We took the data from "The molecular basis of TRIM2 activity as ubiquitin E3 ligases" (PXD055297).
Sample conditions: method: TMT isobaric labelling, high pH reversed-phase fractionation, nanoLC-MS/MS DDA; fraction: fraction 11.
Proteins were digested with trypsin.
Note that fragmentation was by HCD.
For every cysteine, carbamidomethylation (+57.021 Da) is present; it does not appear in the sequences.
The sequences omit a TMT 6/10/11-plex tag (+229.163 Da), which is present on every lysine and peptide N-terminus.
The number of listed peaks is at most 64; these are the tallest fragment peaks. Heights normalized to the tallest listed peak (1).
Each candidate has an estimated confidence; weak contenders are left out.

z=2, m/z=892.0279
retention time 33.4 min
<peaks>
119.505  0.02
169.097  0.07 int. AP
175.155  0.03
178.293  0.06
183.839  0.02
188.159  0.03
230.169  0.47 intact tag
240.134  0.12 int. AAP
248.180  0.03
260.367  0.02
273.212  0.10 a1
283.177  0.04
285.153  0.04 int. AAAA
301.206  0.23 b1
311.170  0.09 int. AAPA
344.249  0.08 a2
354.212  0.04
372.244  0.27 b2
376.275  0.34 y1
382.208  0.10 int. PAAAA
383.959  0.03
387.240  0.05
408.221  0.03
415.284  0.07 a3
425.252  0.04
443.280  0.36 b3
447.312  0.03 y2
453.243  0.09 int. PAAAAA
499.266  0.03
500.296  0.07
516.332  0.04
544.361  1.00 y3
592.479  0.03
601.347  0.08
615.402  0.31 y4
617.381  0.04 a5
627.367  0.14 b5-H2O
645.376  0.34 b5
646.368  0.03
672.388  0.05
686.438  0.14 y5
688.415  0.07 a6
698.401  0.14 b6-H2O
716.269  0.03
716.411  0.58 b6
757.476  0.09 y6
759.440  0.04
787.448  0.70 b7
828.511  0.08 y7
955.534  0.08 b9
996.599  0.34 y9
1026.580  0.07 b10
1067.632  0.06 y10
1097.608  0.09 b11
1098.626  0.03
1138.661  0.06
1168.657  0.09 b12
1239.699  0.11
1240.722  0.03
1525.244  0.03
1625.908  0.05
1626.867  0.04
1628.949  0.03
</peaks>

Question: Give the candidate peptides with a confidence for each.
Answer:
- AAATTAAPAAAAAPAK | 0.99